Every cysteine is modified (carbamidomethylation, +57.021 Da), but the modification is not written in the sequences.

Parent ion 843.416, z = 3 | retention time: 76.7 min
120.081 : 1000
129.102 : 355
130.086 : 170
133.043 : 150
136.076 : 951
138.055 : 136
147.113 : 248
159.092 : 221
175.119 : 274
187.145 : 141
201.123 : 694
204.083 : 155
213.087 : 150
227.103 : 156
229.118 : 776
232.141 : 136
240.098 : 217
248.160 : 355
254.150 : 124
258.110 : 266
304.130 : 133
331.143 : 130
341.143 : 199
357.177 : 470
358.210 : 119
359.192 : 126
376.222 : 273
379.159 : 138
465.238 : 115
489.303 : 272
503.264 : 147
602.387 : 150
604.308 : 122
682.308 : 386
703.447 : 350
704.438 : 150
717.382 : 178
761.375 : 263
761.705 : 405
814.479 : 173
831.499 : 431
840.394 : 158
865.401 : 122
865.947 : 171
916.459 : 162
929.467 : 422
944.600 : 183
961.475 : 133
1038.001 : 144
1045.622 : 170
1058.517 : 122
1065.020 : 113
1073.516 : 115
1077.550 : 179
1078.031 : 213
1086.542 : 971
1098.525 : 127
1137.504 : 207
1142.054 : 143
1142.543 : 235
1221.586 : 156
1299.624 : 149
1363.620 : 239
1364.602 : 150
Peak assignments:
| m/z | ion |
|---|---|
| 147.113 | y1 |
| 248.160 | y2 |
| 376.222 | y3 |
| 489.303 | y4 |
| 602.387 | y5 |
| 703.447 | y6 |
| 831.499 | y7 |
| 1045.622 | y9 |
| 865.947 | y16^2 |
| 916.459 | y17^2 |
| 1038.001 | y19^2 |
| 1086.542 | y20^2 |
| 229.118 | b2 |
| 357.177 | b3 |
| 129.102 | y1-18 |
| 130.086 | y1-17 |
| 358.210 | y3-18 |
| 359.192 | y3-17 |
| 814.479 | y7-17 |
| 1077.550 | y20-18^2 |
| 1078.031 | y20-17^2 |
| 1142.054 | y21-17^2 |
| 201.123 | a2 |
| 213.087 | int PD |
| 240.098 | int EQ-18 |
| 258.110 | int EQ |
| 341.143 | int QPD |
Putative IDs:
#1 VEQPDQTTSTSDATTLQTLLQTK with a sodium ion in place of a proton (+21.982 Da) (unlocalised) (confidence 90%)
Neutral mass: 2527.226 Da

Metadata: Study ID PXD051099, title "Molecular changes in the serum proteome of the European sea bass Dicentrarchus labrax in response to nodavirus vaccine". organism=Dicentrarchus labrax. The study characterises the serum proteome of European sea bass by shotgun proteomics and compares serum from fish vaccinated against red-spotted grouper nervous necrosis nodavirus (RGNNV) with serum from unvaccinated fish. Recorded for this sample: material: blood serum. Protease: trypsin. MS used: Orbitrap Exploris 480.